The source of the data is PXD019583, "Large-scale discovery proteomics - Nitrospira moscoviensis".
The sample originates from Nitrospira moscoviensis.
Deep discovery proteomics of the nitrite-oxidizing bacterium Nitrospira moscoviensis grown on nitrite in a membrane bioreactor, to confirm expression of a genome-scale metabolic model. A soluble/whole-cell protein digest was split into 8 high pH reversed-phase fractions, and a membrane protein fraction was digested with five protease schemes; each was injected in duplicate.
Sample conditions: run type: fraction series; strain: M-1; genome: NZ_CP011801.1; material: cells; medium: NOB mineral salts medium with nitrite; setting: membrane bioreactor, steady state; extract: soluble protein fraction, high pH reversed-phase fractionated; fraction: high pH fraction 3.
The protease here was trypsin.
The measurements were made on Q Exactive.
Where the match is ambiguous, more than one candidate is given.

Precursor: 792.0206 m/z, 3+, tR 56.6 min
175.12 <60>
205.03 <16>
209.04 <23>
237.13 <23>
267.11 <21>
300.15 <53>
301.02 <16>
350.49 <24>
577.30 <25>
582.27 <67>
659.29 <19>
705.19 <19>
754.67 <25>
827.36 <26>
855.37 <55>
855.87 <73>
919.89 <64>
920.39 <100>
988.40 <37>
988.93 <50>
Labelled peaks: 175.12 = y1 +R | 582.27 = y8 2+ | 855.37 = y14 2+ | 919.89 = y15 2+ +E | 988.40 = y16 2+ +H | 300.15 = b3 +LGE | 237.13 = internal VH | 267.11 = internal HE | 855.87 = y14 2+ isotope | 920.39 = y15 2+ isotope
ID: LGEVHEGAATMDWMEQERER, highly likely
Monoisotopic mass: 2373.0478 Da; Precursor error: -3.3 ppm; Backbone bonds with an ion: 6 of 19; Protein match: Elongation factor G (fusA, A0A0K2G9I2); Organism: Nitrospira moscoviensis; Measured neutral mass: 2373.040 Da